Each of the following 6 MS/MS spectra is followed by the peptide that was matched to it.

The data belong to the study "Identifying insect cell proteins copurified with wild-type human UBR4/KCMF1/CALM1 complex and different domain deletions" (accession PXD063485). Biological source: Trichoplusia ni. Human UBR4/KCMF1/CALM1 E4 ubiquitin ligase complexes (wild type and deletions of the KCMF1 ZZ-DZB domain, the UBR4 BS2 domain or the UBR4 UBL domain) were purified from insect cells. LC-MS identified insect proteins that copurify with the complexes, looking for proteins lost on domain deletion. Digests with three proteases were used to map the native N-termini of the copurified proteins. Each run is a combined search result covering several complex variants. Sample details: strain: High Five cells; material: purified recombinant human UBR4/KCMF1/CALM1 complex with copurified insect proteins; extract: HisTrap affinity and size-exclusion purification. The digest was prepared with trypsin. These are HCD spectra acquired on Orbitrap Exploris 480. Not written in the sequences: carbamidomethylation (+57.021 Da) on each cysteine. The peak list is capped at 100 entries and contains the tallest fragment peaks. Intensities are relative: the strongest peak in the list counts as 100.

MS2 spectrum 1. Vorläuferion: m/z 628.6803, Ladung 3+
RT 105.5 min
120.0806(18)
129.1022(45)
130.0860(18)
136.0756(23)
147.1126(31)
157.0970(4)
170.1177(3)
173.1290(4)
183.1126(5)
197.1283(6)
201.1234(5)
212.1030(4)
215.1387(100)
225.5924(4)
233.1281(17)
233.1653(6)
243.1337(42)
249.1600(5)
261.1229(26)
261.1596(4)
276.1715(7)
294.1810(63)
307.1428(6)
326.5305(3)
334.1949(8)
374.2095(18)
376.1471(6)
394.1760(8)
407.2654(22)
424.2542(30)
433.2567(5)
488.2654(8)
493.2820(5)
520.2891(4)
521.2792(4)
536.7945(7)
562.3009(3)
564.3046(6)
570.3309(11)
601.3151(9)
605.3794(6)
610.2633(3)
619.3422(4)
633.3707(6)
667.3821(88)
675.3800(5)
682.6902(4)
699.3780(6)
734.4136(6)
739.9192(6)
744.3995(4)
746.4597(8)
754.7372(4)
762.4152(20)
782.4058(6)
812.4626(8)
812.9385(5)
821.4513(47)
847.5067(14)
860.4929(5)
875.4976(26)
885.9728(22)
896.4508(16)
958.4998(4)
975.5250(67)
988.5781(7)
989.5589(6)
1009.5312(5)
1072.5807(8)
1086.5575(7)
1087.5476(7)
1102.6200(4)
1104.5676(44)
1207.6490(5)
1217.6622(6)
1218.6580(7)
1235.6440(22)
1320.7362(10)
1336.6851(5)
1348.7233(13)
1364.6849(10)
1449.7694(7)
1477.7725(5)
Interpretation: LEYLRSLLNDPYIFK
Match confidence: 99%
Calculated mass: 1883.0193 Da; Intensity explained: 70%; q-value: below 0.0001; Observed mass: 1883.019 Da
Peak identities:
F immonium 120.0806
y1-H2O 129.1022
y1-NH3 130.0860
Y immonium 136.0756
y1 147.1126
int SL-CO 173.1290
int SL-H2O 183.1126
int SL 201.1234
a2 215.1387
int PY-CO 233.1281
int IF-CO 233.1653
b2 243.1337
int PY 261.1229
int IF 261.1596
y2-H2O 276.1715
y2 294.1810
y5++ 334.1949
int PYI 374.2095
int DPY 376.1471
y3 407.2654
int YLR 433.2567
int YLRS 520.2891
int PYIF 521.2792
int EYLR 562.3009
y4 570.3309
y5 667.3821
b5 675.3800
a6 734.4136
y12++ 739.9192
b6-H2O 744.3995
b6 762.4152
y6 782.4058
y13-NH3++ 812.9385
y13++ 821.4513
a7 847.5067
b7 875.4976
y14++ 885.9728
y7 896.4508
b8 988.5781
y8 1009.5312
b9 1102.6200
b10 1217.6622
b10 isotope 1218.6580
y11-NH3 1348.7233
a12 1449.7694
b12 1477.7725

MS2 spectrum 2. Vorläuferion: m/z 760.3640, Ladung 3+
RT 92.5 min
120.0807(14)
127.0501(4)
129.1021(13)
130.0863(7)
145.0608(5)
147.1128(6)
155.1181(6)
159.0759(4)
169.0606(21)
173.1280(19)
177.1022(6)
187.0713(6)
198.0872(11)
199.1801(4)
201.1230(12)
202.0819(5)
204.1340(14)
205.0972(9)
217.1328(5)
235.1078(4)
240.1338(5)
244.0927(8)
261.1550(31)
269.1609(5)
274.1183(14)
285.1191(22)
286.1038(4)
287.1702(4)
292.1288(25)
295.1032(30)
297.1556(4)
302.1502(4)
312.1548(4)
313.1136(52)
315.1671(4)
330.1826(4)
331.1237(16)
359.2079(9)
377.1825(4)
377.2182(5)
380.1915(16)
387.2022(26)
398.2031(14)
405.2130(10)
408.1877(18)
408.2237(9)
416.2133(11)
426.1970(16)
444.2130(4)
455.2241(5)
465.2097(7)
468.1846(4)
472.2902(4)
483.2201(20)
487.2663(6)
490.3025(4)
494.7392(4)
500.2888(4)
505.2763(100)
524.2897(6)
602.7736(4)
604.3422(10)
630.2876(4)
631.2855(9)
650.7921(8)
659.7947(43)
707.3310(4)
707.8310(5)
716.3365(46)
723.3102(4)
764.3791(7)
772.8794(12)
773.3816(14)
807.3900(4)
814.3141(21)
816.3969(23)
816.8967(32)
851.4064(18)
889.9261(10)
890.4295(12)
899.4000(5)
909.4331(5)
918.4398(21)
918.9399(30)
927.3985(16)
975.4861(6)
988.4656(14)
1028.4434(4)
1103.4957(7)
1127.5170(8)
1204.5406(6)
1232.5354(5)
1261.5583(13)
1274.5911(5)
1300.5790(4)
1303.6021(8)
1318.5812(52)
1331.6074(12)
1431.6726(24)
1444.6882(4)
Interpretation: EGGSLGFSIIGGTDHSCVPFGGK
Match confidence: 99%
Calculated mass: 2278.0688 Da; Intensity explained: 73%; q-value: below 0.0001; Observed mass: 2278.070 Da
Peak identities:
F immonium 120.0807
int GS-H2O 127.0501
y1-H2O 129.1021
y1-NH3 130.0863
int GS 145.0608
y1 147.1128
a2 159.0759
b2-H2O 169.0606
int SL-CO 173.1280
int GF-CO 177.1022
b2 187.0713
int SL 201.1230
int GGS 202.0819
y2 204.1340
int GF 205.0972
int FS 235.1078
b3 244.0927
y3 261.1550
int GFS-H2O 274.1183
int GFS 292.1288
int PFG 302.1502
b4-H2O 313.1136
int GGSL 315.1671
b4 331.1237
int SLGF 405.2130
y4 408.2237
a5 416.2133
b5-H2O 426.1970
b5 444.2130
b6-H2O 483.2201
y9++ 494.7392
y5 505.2763
y11++ 602.7736
y6 604.3422
b7-H2O 630.2876
y12++ 631.2855
y13-H2O++ 650.7921
y13++ 659.7947
y14-H2O++ 707.3310
y14-H2O++ isotope 707.8310
y14++ 716.3365
y7 764.3791
y15++ 772.8794
y15++ isotope 773.3816
y16-H2O++ 807.3900
y16++ 816.3969
y16++ isotope 816.8967
y8 851.4064
y17++ 889.9261
y17++ isotope 890.4295
y18-H2O++ 909.4331
y18++ 918.4398
y18++ isotope 918.9399
y9 988.4656
y10 1103.4957
y11 1204.5406
y12 1261.5583
y13-H2O 1300.5790
y13 1318.5812
y14 1431.6726

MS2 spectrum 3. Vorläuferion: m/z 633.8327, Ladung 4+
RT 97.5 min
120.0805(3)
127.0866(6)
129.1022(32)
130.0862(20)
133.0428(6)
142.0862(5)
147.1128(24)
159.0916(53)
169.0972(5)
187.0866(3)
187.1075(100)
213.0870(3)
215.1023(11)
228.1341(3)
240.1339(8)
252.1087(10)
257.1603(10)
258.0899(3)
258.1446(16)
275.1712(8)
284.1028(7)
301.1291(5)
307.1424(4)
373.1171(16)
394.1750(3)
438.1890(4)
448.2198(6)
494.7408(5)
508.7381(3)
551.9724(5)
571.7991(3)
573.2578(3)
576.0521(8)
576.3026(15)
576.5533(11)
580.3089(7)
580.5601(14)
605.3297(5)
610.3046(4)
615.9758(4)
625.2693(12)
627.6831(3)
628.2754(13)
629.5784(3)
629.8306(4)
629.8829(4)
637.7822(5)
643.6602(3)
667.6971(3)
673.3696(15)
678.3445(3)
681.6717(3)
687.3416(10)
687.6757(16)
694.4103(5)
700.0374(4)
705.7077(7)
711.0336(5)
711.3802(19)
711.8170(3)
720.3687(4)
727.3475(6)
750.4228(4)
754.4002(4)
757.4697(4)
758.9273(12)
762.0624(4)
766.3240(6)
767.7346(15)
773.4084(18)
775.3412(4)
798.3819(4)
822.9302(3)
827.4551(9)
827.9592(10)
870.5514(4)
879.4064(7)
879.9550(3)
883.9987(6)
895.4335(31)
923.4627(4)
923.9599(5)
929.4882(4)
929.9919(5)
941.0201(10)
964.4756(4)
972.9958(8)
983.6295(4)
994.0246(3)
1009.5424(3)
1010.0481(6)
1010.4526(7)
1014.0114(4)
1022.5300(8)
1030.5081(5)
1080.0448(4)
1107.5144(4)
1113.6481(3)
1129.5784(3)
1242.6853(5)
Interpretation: DVWNHNLHEEFQIIRQVVQK
Match confidence: 99%
Calculated mass: 2531.3033 Da; Intensity explained: 63%; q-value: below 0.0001; Observed mass: 2531.302 Da
Peak identities:
F immonium 120.0805
y1-H2O 129.1022
y1-NH3 130.0862
y1 147.1128
W immonium 159.0916
a2 187.1075
b2 215.1023
int NL 228.1341
int NH 252.1087
y2-H2O 257.1603
y2-NH3 258.1446
y2 275.1712
int WN 301.1291
int WNH 438.1890
b8++ 508.7381
y13+++ 551.9724
b9++ 573.2578
y18++++ 580.3089
y18++++ isotope 580.5601
y15+++ 627.6831
p-NH3++++ 629.5784
p-NH3++++ isotope 629.8306
y10++ 629.8829
b10++ 637.7822
y16+++ 673.3696
b16+++ 687.3416
b16+++ isotope 687.6757
y11++ 694.4103
y17+++ 711.3802
b17+++ 720.3687
y12-NH3++ 750.4228
y6 757.4697
y12++ 758.9273
b6 766.3240
y18+++ 773.4084
b12++ 775.3412
y13++ 827.4551
y13++ isotope 827.9592
y7 870.5514
b7 879.4064
y14++ 883.9987
y15++ 941.0201
y8 983.6295
y16++ 1009.5424
y16++ isotope 1010.0481
b16++ 1030.5081
b17++ 1080.0448
b18++ 1129.5784

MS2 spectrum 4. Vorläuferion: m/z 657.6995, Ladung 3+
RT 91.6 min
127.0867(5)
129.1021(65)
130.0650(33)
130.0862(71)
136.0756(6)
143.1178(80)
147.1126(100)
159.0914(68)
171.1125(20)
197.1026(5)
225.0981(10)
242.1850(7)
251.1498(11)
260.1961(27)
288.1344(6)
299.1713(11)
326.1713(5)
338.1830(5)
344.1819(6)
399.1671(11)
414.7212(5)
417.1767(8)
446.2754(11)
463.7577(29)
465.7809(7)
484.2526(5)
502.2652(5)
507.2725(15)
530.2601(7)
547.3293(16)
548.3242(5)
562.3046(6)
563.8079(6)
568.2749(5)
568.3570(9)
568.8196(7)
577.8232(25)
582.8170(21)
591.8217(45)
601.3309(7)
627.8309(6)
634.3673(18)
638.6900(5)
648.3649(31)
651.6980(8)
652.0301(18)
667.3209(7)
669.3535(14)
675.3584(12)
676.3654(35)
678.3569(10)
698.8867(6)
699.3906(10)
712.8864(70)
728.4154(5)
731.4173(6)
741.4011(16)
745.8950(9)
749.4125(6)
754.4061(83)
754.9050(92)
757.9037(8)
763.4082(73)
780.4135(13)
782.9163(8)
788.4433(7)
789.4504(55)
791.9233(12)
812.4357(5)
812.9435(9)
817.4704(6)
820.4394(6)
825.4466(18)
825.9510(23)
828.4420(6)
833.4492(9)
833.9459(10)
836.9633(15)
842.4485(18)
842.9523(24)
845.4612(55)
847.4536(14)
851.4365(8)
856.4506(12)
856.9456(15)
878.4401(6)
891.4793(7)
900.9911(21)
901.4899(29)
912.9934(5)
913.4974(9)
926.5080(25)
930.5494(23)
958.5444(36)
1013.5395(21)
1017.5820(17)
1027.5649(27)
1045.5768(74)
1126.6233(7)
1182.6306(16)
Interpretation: GLQIRYNISHLETWIK
Match confidence: 99%
Calculated mass: 1970.0738 Da; Intensity explained: 78%; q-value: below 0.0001; Observed mass: 1970.077 Da
Peak identities:
y1-H2O 129.1021
y1-NH3 130.0862
Y immonium 136.0756
a2 143.1178
y1 147.1126
W immonium 159.0914
b2 171.1125
int SH-CO 197.1026
int SH 225.0981
y2-H2O 242.1850
int HL 251.1498
y2 260.1961
int TW 288.1344
b3 299.1713
int LET-H2O 326.1713
int ISH 338.1830
int LET 344.1819
int ETW-H2O 399.1671
b7-NH3++ 414.7212
int ETW 417.1767
y3 446.2754
y7++ 463.7577
y8++ 507.2725
int LETW 530.2601
b5 568.3570
b10-H2O++ 582.8170
b10++ 591.8217
y15+++ 638.6900
b11++ 648.3649
p-H2O+++ 651.6980
p-H2O+++ isotope 652.0301
y5 676.3654
b12++ 712.8864
b6 731.4173
b13-H2O++ 754.4061
b13-H2O++ isotope 754.9050
b13++ 763.4082
y12++ 780.4135
y6 789.4504
a7 817.4704
b7-NH3 828.4420
y13++ 836.9633
b7 845.4612
b14++ 856.4506
b14++ isotope 856.9456
y14++ 900.9911
y14++ isotope 901.4899
b15++ 912.9934
b15++ isotope 913.4974
y7 926.5080
a8 930.5494
b8 958.5444
y8 1013.5395
a9 1017.5820
b9-H2O 1027.5649
b9 1045.5768
y9 1126.6233
b10 1182.6306

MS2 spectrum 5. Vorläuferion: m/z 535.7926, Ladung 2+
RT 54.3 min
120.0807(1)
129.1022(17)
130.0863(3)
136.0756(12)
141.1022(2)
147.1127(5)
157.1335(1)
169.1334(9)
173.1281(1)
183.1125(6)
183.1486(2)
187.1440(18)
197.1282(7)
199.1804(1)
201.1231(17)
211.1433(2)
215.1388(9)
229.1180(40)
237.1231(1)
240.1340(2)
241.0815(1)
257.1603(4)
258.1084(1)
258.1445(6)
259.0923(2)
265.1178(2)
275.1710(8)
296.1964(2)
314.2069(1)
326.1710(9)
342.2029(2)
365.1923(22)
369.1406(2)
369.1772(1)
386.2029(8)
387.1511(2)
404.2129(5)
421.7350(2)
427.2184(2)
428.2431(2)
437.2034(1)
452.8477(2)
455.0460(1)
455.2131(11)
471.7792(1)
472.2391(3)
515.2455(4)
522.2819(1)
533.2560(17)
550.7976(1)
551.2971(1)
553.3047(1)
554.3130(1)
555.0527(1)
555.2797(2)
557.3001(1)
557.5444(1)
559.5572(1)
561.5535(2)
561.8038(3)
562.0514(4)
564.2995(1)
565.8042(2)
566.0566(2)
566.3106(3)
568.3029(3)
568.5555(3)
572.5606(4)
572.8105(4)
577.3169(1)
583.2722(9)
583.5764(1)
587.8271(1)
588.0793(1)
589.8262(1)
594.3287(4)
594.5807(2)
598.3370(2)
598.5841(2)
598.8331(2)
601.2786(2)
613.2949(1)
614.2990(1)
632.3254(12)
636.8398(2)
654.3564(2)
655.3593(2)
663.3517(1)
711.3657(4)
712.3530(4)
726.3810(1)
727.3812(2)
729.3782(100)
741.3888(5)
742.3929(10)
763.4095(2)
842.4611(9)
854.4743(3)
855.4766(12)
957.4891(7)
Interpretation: LDIPVEEQK
Match confidence: 99%
Calculated mass: 1069.5655 Da; Intensity explained: 66%; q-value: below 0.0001; Observed mass: 1069.571 Da
Peak identities:
y1-H2O 129.1022
y1-NH3 130.0863
y1 147.1127
int PV-CO 169.1334
int IP-CO 183.1486
int PV 197.1282
a2 201.1231
int IP 211.1433
b2 229.1180
int EE-H2O 241.0815
y2-H2O 257.1603
int EQ 258.1084
y2-NH3 258.1445
int EE 259.0923
y2 275.1710
a3 314.2069
int DIP 326.1710
b3 342.2029
y6++ 365.1923
int EEQ-H2O 369.1406
y3-H2O 386.2029
int EEQ 387.1511
y3 404.2129
y7++ 421.7350
int PVEE 455.2131
y4-H2O 515.2455
y4 533.2560
int PVEEQ 583.2722
y5 632.3254
y6-H2O 711.3657
y6-NH3 712.3530
y6 729.3782
y7 842.4611
y8 957.4891

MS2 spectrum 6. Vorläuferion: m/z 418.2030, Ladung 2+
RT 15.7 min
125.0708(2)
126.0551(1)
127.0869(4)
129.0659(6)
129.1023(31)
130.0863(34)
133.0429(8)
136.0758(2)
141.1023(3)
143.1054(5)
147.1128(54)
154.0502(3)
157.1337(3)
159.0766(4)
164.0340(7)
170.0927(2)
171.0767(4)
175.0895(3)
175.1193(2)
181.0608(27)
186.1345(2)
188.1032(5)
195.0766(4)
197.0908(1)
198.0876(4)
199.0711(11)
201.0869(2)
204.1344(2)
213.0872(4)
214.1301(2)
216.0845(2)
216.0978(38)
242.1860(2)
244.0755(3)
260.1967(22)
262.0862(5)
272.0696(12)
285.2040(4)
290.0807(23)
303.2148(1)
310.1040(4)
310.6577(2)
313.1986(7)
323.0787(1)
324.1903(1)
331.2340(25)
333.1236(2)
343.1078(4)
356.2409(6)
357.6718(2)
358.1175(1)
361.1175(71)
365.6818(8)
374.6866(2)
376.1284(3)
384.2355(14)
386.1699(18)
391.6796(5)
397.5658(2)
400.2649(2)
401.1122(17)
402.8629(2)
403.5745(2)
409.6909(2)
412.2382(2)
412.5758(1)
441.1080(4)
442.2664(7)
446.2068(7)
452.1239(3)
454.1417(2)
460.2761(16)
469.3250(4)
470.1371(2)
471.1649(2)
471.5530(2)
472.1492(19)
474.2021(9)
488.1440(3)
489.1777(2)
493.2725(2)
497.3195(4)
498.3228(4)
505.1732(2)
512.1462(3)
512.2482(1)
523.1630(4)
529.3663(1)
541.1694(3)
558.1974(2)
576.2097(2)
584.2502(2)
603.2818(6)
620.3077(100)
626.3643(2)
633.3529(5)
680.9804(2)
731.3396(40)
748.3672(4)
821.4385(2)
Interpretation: SQCEAIK
Match confidence: 99%
Calculated mass: 834.3906 Da; Intensity explained: 68%; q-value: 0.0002; Observed mass: 834.391 Da
Peak identities:
y1-H2O 129.1023
y1-NH3 130.0863
C(cam) immonium 133.0429
y1 147.1128
a2 188.1032
b2-H2O 198.0876
b2-NH3 199.0711
int EA 201.0869
b2 216.0978
y2-H2O 242.1860
y2 260.1967
int CE-CO 262.0862
int CE-H2O 272.0696
int CE 290.0807
y5++ 310.6577
y3 331.2340
int CEA-H2O 343.1078
b3-H2O 358.1175
int CEA 361.1175
y6-H2O++ 365.6818
y6++ 374.6866
b3 376.1284
p-NH3++ 409.6909
y4-H2O 442.2664
y4 460.2761
int CEAI 474.2021
b4-NH3 488.1440
int QCEA 489.1777
b4 505.1732
b5-H2O 558.1974
b5 576.2097
y5-NH3 603.2818
y5 620.3077
y6-NH3 731.3396
y6 748.3672